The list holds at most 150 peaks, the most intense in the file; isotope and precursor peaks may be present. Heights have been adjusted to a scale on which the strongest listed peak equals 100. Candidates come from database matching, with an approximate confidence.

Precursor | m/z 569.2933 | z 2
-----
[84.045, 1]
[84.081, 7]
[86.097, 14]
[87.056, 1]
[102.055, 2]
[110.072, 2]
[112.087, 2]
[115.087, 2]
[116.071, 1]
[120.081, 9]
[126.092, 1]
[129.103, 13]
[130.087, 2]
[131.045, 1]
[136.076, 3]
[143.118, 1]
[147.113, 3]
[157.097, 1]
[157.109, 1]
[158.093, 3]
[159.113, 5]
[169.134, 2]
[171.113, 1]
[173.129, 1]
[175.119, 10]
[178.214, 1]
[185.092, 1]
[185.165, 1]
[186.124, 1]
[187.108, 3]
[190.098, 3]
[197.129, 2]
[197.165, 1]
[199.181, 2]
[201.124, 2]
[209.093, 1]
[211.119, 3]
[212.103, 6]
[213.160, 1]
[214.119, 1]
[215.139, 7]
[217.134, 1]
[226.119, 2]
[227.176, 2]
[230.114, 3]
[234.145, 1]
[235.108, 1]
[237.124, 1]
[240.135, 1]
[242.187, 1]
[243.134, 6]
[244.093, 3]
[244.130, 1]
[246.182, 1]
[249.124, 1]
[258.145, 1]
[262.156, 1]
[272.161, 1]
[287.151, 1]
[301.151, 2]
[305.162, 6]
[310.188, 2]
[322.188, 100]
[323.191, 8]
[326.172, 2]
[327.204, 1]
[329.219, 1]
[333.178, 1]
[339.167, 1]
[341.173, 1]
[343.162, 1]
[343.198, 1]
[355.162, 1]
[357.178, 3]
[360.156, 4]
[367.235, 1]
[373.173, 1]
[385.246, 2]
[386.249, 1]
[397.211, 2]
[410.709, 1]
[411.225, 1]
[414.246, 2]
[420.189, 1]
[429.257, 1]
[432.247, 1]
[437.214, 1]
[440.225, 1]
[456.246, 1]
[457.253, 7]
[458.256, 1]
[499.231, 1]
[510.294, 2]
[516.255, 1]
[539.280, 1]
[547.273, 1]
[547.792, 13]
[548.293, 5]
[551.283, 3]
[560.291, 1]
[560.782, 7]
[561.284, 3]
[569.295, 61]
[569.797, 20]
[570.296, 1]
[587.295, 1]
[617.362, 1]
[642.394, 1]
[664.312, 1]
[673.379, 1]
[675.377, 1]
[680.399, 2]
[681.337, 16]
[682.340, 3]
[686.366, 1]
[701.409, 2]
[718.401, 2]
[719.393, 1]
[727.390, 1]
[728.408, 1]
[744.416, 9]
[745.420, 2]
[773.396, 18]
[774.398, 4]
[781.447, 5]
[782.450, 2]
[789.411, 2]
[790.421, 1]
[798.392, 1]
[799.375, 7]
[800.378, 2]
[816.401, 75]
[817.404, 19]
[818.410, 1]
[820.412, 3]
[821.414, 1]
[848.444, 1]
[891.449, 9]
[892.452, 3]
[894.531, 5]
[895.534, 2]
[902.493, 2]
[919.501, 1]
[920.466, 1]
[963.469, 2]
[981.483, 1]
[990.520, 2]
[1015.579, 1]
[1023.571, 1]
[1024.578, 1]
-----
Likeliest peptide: unassigned

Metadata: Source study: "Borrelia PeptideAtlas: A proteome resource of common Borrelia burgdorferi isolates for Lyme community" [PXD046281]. Origin (species): Borreliella burgdorferi. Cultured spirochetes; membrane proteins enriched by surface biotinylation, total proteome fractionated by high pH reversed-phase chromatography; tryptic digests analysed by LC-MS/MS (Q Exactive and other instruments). Sample conditions: run type: fraction series; strain: B31-5A4; extract: total proteome, high pH reversed-phase fractionation; fraction: fraction 6.